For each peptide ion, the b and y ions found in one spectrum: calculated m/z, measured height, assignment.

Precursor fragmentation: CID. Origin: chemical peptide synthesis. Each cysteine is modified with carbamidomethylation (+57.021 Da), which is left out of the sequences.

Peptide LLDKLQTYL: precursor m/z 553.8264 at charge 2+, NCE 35
227.175[200] [b2]
295.165[190] [y2]
342.202[100] [b3]
383.229[20] [y6++]
396.213[160] [y3]
406.747[50] [b7++]
440.742[120] [y7++]
470.297[120] [b4]
488.279[999] [b8++]
497.284[579] [y8++]
524.271[230] [y4]
583.381[100] [b5]
637.356[50] [y5]
711.440[370] [b6]
765.451[70] [y6]
812.488[360] [b7]
880.477[669] [y7]
975.551[310] [b8]
993.562[60] [y8]

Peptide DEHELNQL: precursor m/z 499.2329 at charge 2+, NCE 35
245.077[40] [b2]
260.160[60] [y2]
369.656[50] [b6++]
374.203[100] [y3]
382.136[20] [b3]
433.686[999] [b7++]
441.719[20] [y7++]
487.287[20] [y4]
511.178[20] [b4]
624.262[180] [b5]
738.305[170] [b6]
753.389[60] [y6]
866.364[310] [b7]

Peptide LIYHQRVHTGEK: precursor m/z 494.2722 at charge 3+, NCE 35
227.175[40] [b2]
413.730[20] [y7++]
434.225[10] [y4]
477.759[50] [y8++]
527.298[10] [b4]
546.289[80] [y9++]
627.821[999] [y10++]
667.852[140] [b11++]
684.363[100] [y11++]

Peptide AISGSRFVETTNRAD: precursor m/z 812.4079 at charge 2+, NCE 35
409.730[10] [b8++]
475.226[40] [y4]
524.775[10] [b10++]
572.315[90] [b6]
576.274[60] [y5]
604.805[30] [y10++]
648.321[20] [y11++]
676.831[20] [y12++]
677.321[480] [y6]
710.371[999] [b13++]
719.383[80] [b7]
720.347[70] [y13++]
745.889[559] [b14++]
776.889[50] [y14++]
806.364[30] [y7]
818.452[70] [b8]
905.432[120] [y8]
947.495[420] [b9]
1048.542[70] [b10]
1052.501[180] [y9]
1149.590[50] [b11]
1263.633[50] [b12]

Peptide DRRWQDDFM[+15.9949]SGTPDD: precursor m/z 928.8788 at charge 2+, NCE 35
346.124[50] [y3]
428.236[20] [b3]
447.172[10] [y4]
486.718[20] [b7++]
504.194[10] [y5]
591.226[40] [y6]
614.316[10] [b4]
633.770[20] [b9++]
677.286[40] [b10++]
738.261[10] [y7]
742.374[70] [b5]
756.320[70] [b12++]
804.847[80] [b13++]
857.401[300] [b6]
862.360[999] [b14++]
871.365[899] [y14++]
885.329[260] [y8]
972.428[230] [b7]
1000.356[30] [y9]
1119.497[10] [b8]
1429.521[20] [y12]

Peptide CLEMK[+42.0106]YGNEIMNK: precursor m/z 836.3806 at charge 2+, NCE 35
261.156[60] [y2]
274.122[50] [b2]
392.196[240] [y3]
403.165[250] [b3]
484.729[10] [y8++]
505.280[160] [y4]
519.723[10] [b8++]
534.205[110] [b4]
569.782[20] [y9++]
584.244[20] [b9++]
634.323[100] [y5]
635.302[40] [y10++]
640.786[10] [b10++]
699.823[40] [y11++]
704.311[370] [b5]
706.306[10] [b11++]
748.366[90] [y6]
756.365[30] [y12++]
763.328[30] [b12++]
805.387[849] [y7]
867.374[310] [b6]
924.395[60] [b7]
968.451[999] [y8]
1038.438[50] [b8]
1138.556[370] [y9]
1167.481[160] [b9]
1269.597[330] [y10]
1280.565[320] [b10]
1398.639[240] [y11]
1411.605[170] [b11]
1525.648[90] [b12]

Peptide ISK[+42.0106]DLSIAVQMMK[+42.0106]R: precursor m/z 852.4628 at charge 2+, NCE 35
345.224[110] [y2]
371.229[20] [b3]
476.265[210] [y3]
486.256[110] [b4]
553.296[30] [y9++]
599.340[100] [b5]
607.305[430] [y4]
609.839[10] [y10++]
667.352[10] [y11++]
686.372[110] [b6]
735.364[829] [y5]
752.405[110] [y12++]
765.407[20] [b13++]
795.921[60] [y13++]
799.456[210] [b7]
834.432[719] [y6]
870.493[80] [b8]
905.470[999] [y7]
969.562[210] [b9]
1018.554[340] [y8]
1097.620[140] [b10]
1105.586[490] [y9]
1218.670[120] [y10]
1228.661[110] [b11]
1333.697[110] [y11]
1359.701[60] [b12]
1529.807[80] [b13]

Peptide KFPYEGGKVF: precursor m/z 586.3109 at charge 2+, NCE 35
166.086[20] [y1]
265.155[100] [y2]
276.171[230] [b2]
373.223[10] [b3]
390.190[30] [b7++]
393.250[10] [y3]
400.203[20] [y7++]
448.729[160] [y8++]
450.271[20] [y4]
454.237[50] [b8++]
503.771[899] [b9++]
507.293[110] [y5]
522.263[480] [y9++]
536.287[70] [b4]
636.335[90] [y6]
665.329[70] [b5]
722.351[20] [b6]
779.372[60] [b7]
799.398[70] [y7]
896.451[999] [y8]
907.467[340] [b8]
1006.536[40] [b9]
1043.520[240] [y9]

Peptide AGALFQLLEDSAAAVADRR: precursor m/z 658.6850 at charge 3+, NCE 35
200.103[20] [b3]
313.187[90] [b4]
331.220[20] [y2]
415.236[40] [y8++]
458.752[20] [y9++]
460.255[110] [b5]
516.265[50] [y10++]
580.786[170] [y11++]
588.314[60] [b6]
616.353[70] [y5]
637.328[300] [y12++]
693.870[310] [y13++]
701.398[60] [b7]
758.427[519] [y7]
814.482[80] [b8]
831.434[999] [y15++]
887.976[140] [y16++]
923.495[30] [y17++]
943.525[10] [b9]

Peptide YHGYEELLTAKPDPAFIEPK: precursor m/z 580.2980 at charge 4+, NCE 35
243.650[30] [y4++]
244.166[70] [y2]
261.111[20] [b4++]
301.130[20] [b2]
317.184[190] [y5++]
325.632[10] [b5++]
352.703[10] [y6++]
358.151[10] [b3]
373.208[40] [y3]
381.213[20] [y10+++]
390.153[50] [b6++]
401.229[140] [y7++]
435.887[30] [b11+++]
438.575[60] [y12+++]
446.695[200] [b7++]
468.238[10] [b12+++]
476.270[150] [y13+++]
486.292[290] [y4]
503.237[480] [b8++]
506.581[20] [b13+++]
507.269[40] [y9++]
513.964[40] [y14+++]
521.214[20] [b4]
538.931[370] [b14+++]
553.761[240] [b9++]
556.978[140] [y15+++]
562.611[799] [b15+++]
571.316[450] [y10++]
589.280[30] [b10++]
599.993[20] [y16+++]
606.835[210] [y11++]
611.633[90] [b16+++]
633.361[719] [y5]
649.328[60] [b17+++]
650.257[50] [b5]
653.327[20] [b11++]
654.347[20] [y17+++]
657.359[999] [y12++]
673.354[10] [y18+++]
701.854[20] [b12++]
704.398[100] [y6]
713.901[460] [y13++]
724.693[10] [b19+++]
759.367[420] [b13++]
770.443[70] [y14++]
779.299[140] [b6]
801.451[60] [y7]
807.894[170] [b14++]
834.964[70] [y15++]
843.412[669] [b15++]
892.384[190] [b7]
916.946[120] [b16++]
1005.468[20] [b8]
1013.530[20] [y9]
1177.552[10] [b10]

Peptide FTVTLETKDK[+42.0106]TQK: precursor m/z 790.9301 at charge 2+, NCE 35
249.123[50] [b2]
275.171[30] [y2]
348.192[20] [b3]
376.219[120] [y3]
445.751[80] [y7++]
449.239[80] [b4]
460.758[10] [b8++]
510.272[30] [y8++]
518.271[30] [b9++]
546.325[589] [y4]
562.324[80] [b5]
566.814[100] [y9++]
603.324[100] [b10++]
617.338[679] [y10++]
653.848[20] [b11++]
661.352[839] [y5]
666.872[699] [y11++]
691.366[80] [b6]
717.396[100] [y12++]
717.877[240] [b12++]
890.494[949] [y7]
920.509[90] [b8]
1019.537[999] [y8]
1035.536[470] [b9]
1132.621[500] [y9]
1205.641[180] [b10]
1233.668[390] [y10]
1306.689[170] [b11]
1332.737[80] [y11]
1434.747[120] [b12]

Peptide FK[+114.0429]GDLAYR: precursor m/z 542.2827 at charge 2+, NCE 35
175.119[20] [y1]
338.182[60] [y2]
373.695[30] [b6++]
390.214[190] [b2]
409.219[70] [y3]
447.235[20] [b3]
468.749[170] [y7++]
522.303[190] [y4]
562.262[60] [b4]
637.330[60] [y5]
675.346[30] [b5]
694.352[999] [y6]
746.383[30] [b6]
909.446[30] [b7]
936.490[20] [y7]

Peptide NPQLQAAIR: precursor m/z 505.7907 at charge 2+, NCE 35
175.119[80] [y1]
212.103[40] [b2]
215.642[50] [y4++]
288.203[140] [y2]
340.162[130] [b3]
359.240[140] [y3]
400.243[110] [y7++]
430.277[280] [y4]
448.769[999] [y8++]
453.246[160] [b4]
558.336[440] [y5]
581.304[70] [b5]
652.341[40] [b6]
671.420[360] [y6]
723.378[60] [b7]
799.478[130] [y7]
836.462[60] [b8]

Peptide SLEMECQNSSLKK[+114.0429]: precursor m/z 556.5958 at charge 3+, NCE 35
201.123[200] [b2]
261.156[60] [y1]
330.166[120] [b3]
338.703[20] [y5++]
389.251[70] [y2]
395.725[60] [y6++]
459.754[80] [y7++]
461.206[90] [b4]
502.335[100] [y3]
539.769[230] [y8++]
589.367[100] [y4]
590.249[90] [b5]
604.290[230] [y9++]
669.811[549] [y10++]
676.399[50] [y5]
704.316[30] [b12++]
734.332[999] [y11++]
750.280[40] [b6]
790.442[30] [y6]
878.338[20] [b7]
992.381[10] [b8]